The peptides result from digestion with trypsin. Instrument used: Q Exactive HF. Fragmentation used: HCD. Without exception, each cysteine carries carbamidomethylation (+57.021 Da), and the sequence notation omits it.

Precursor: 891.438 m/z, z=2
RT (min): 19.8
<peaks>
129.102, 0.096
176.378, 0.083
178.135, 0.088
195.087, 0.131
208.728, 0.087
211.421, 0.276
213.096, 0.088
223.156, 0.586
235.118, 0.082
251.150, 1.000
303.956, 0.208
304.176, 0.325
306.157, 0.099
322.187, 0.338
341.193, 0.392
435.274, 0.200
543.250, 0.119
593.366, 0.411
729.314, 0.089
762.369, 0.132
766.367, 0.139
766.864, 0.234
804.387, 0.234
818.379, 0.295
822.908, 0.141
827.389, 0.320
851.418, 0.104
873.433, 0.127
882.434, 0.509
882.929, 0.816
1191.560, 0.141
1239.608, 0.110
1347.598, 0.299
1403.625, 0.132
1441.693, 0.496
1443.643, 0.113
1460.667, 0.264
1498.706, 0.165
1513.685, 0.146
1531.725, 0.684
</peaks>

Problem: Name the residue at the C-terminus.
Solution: Residue: lysine (K).

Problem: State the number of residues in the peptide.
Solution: Peptide length = 16 residues.

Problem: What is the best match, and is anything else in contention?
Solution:
#1 HLALSNNFRGESDGHK (99%)

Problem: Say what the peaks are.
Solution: y1-H2O+ 129.102; internal GH 195.087; a2+ 223.156; b2+ 251.150; b3-H2O+ 304.176; b3+ 322.187; y3+ 341.193; b4+ 435.274; y5+ 543.250; y7+ 729.314; y14++ 766.367; y14++ isotope 766.864; b15++ 818.379; y15++ 822.908; prec-H2O++ 882.434; prec-NH3++ 882.929; b11+ 1239.608; y12+ 1347.598; b13+ 1441.693; y13-NH3+ 1443.643; y13+ 1460.667; b14+ 1498.706; y14-H2O+ 1513.685; y14+ 1531.725

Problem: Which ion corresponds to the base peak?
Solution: The ion at m/z 251.150 is b2+, corresponding to the first 2 residues (HL), charge 1+.